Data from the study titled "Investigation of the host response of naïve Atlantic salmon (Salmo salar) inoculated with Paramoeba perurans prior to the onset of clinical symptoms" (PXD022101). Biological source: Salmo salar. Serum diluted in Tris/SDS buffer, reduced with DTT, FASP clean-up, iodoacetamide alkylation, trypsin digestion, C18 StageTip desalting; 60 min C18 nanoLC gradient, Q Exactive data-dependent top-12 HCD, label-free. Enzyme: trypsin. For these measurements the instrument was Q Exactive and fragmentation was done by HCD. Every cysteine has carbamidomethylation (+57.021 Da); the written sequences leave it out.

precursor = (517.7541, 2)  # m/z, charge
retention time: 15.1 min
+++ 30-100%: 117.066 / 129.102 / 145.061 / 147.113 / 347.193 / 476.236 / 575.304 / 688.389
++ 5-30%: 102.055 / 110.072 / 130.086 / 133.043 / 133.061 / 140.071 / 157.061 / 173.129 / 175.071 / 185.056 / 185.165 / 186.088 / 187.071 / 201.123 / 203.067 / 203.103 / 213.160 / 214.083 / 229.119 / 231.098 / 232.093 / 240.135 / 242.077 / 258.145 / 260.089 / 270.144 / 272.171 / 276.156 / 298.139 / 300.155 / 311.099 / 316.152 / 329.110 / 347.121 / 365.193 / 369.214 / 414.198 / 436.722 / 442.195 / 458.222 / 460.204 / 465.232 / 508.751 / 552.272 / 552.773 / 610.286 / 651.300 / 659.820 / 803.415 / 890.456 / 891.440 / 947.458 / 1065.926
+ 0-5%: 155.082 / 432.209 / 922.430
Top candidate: SGSDLVEAEK
Assignment confidence: 99%
Modifications: none
Formula: C42H71N11O19
Monoisotopic mass: 1033.4928 Da
Intensity explained: 76%
Cleavages seen: 8 of 9
Observed mass: 1033.494 Da
Residues the ladder does not order: S1-G2
Annotation: {"y(1)": 147.113, "y(2)": 276.156, "y(3)": 347.193, "y(4)": 476.236, "y(5)": 575.304, "y(6)": 688.389, "y(7)": 803.415, "y(8)": 890.456, "b(2)": 145.061, "b(3)": 232.093, "b(4)": 347.121, "b(5)": 460.204, "y(1)-H2O": 129.102, "y(1)-NH3": 130.086, "y(2)-H2O": 258.145, "y(4)-H2O": 458.222, "y(8)-H2O++": 436.722, "y(9)-H2O++": 465.232, "b(3)-H2O": 214.083, "b(4)-H2O": 329.110, "b(5)-H2O": 442.195, "a(2)": 117.066, "a(5)": 432.209, "parent-H2O++": 508.751, "int SD-CO": 175.071, "int SD-H2O": 185.056, "int LV-CO": 185.165, "int DL-CO": 201.123, "int SD": 203.067, "int LV": 213.160, "int DL": 229.119, "int GSD-H2O": 242.077, "int GSD": 260.089, "int SDL-H2O": 298.139, "int VEA": 300.155, "int SDL": 316.152, "immonium E": 102.055}